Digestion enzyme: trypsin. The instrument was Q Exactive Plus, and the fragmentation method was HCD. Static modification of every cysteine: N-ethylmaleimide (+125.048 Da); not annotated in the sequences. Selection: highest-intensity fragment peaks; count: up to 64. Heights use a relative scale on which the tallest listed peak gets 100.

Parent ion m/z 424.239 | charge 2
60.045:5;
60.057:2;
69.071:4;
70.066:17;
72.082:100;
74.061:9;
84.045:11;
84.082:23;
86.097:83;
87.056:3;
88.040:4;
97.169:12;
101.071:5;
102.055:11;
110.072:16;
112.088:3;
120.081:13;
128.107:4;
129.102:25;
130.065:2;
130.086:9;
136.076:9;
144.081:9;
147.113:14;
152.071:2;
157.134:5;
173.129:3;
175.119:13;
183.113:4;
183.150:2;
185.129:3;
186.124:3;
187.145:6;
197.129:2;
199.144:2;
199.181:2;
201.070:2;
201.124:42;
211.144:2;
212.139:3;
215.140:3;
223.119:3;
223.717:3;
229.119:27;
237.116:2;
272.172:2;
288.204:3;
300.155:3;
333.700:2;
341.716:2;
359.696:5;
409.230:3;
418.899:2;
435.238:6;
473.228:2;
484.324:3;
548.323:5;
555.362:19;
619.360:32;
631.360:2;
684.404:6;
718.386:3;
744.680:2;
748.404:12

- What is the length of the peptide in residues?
  The peptide has 7 residues.

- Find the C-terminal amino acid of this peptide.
  R (arginine).

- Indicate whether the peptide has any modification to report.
  Yes, it bears oxidation on M5.

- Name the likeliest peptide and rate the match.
  VEAIM[+15.9949]LR - firm

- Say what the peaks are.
  immonium V 72.082, immonium E-18 84.045, immonium L/I 86.097, immonium E 102.055, immonium R-17 112.088, AI-28 internal 157.134, y1 175.119, AI internal 185.129, a2 201.124, b2 229.119, y2 288.204, b3 300.155, y3 435.238, y4-64 484.324, y4 548.323, y5-64 555.362, y5 619.360, y6-64 684.404, y6 748.404

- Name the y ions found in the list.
  y1, y2, y3, y4, y5 and y6.

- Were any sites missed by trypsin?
  Zero missed sites.